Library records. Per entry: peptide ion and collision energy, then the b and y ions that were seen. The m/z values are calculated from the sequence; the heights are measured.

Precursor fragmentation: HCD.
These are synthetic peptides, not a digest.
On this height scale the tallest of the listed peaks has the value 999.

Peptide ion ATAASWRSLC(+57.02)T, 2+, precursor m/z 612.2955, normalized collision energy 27
909.425 | 999 y7;
1051.499 | 657 y9;
280.096 | 639 y2;
980.462 | 619 y8;
944.495 | 467 b9;
822.393 | 456 y6;
173.092 | 447 b2;
636.313 | 256 y5;
315.166 | 232 b4;
244.129 | 227 b3;
744.379 | 130 b7;
120.066 | 98 y1;
831.411 | 84 b8;
402.198 | 69 b5;
526.253 | 65 y9++;
1104.526 | 64 b10;
552.766 | 57 b10++;
455.216 | 44 y7++;
576.777 | 38 y10++;
490.735 | 29 y8++;
472.751 | 28 b9++;
480.212 | 26 y4;
393.180 | 26 y3;
416.209 | 23 b8++;
1152.547 | 16 y10;
588.278 | 14 b6;
411.700 | 6 y6++

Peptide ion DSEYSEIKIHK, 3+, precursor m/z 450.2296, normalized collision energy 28
509.290 | 999 y8++;
573.811 | 628 y9++;
427.758 | 363 y7++;
203.066 | 268 b2;
617.327 | 202 y10++;
147.113 | 151 y1;
854.509 | 132 y7;
525.351 | 105 y4;
319.721 | 91 y5++;
284.172 | 83 y2;
638.435 | 82 y5;
397.256 | 61 y3;
767.477 | 57 y6;
332.109 | 32 b3;
384.242 | 23 y6++;
1017.573 | 18 y8;
601.788 | 17 b10++;
263.179 | 16 y4++

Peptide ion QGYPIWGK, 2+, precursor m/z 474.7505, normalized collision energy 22
600.350 | 999 y5;
300.679 | 909 y5++;
390.214 | 502 y3;
204.134 | 307 y2;
503.298 | 224 y4;
349.151 | 214 b3;
763.414 | 150 y6;
820.435 | 122 y7;
382.211 | 105 y6++;
186.087 | 96 b2;
147.113 | 62 y1;
745.367 | 18 b6

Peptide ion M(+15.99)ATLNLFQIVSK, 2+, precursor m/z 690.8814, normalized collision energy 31
219.080 | 999 b2;
948.551 | 661 y8;
234.145 | 460 y2;
721.424 | 444 y6;
147.113 | 413 y1;
1061.635 | 332 y9;
1162.683 | 288 y10;
446.297 | 274 y4;
834.508 | 261 y7;
333.213 | 249 y3;
320.127 | 234 b3;
574.356 | 191 y5